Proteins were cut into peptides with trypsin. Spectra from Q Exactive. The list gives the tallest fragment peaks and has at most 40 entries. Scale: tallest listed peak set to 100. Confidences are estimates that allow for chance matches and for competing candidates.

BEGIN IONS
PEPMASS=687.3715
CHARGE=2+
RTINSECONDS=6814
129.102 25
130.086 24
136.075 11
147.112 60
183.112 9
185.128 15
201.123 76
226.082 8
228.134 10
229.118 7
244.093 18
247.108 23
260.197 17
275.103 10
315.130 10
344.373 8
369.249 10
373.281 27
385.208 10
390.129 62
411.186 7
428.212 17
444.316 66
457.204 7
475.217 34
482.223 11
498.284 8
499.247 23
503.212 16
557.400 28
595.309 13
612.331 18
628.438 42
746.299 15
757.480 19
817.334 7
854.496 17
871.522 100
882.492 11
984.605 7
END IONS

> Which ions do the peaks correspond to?
129.102 y1-H2O, 130.086 y1-NH3, 136.075 Imm-Y, 147.112 y1, 185.128 int(AI), 201.123 int(DI-CO), 226.082 int(NE-H2O), 228.134 int(IN), 229.118 int(DI), 244.093 int(NE), 247.108 a2, 260.197 y2, 275.103 b2, 315.130 int(NEA), 369.249 int(AIAL), 373.281 y3, 385.208 int(EAIA), 390.129 b3, 428.212 int(INEA), 444.316 y4, 475.217 a4, 503.212 b4, 557.400 y5, 628.438 y6, 746.299 b6, 757.480 y7, 817.334 b7, 854.496 y8-NH3, 871.522 y8, 984.605 y9

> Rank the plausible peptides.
{"[Gln->pyro-Glu]-QYDINEAIALLK": 0.99}

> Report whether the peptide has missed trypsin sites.
No missed sites.

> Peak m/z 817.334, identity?
The peak at m/z 817.334 comes from b7, that is, the first 7 residues (QYDINEA), charge 1+.